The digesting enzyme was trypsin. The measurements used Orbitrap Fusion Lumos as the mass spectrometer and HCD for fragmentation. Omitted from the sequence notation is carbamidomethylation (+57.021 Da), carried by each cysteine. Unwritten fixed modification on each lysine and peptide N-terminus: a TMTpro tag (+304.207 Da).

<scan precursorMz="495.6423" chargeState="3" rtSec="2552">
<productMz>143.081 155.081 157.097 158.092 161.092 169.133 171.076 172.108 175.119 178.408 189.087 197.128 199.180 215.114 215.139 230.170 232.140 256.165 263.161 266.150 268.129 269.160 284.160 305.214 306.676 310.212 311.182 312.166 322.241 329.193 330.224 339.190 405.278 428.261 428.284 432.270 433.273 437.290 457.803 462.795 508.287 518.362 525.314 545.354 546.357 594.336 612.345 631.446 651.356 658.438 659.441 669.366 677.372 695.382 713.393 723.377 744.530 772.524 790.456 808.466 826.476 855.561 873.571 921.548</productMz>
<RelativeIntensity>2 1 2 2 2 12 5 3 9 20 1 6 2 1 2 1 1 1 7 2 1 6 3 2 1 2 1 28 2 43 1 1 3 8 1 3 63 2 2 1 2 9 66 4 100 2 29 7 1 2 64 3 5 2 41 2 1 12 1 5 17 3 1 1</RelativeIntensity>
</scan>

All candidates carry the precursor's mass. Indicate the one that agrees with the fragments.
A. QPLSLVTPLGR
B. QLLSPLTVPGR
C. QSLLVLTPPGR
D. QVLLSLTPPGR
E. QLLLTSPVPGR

Best fit: E
Series b and y, matched ions: 3 for A, 8 for B, 4 for C, 4 for D and 15 for E.

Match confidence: confident
Annotated peaks: {"155.08": "PG internal", "158.09": "y1-NH3", "161.09": "TS-CO internal", "169.13": "PV-CO internal", "171.08": "TS-H2O internal", "175.12": "y1", "189.09": "TS internal", "197.13": "PV internal", "215.11": "y2-NH3", "215.14": "LT internal", "232.14": "y2", "263.16": "y5^2", "266.15": "SPV-H2O internal", "284.16": "SPV internal", "305.21": "cleaved tag", "306.68": "y6^2", "311.18": "y3-H2O", "312.17": "y3-NH3", "329.19": "y3", "405.28": "a1", "428.26": "y4", "433.27": "b1", "508.29": "y5-NH3", "518.36": "a2", "525.31": "y5", "546.36": "b2", "594.34": "y6-H2O", "612.35": "y6", "631.45": "a3", "659.44": "b3", "695.38": "y7-H2O", "713.39": "y7", "744.53": "a4", "772.52": "b4", "808.47": "y8-H2O", "826.48": "y8", "855.56": "b5-H2O", "873.57": "b5", "921.55": "y9-H2O"}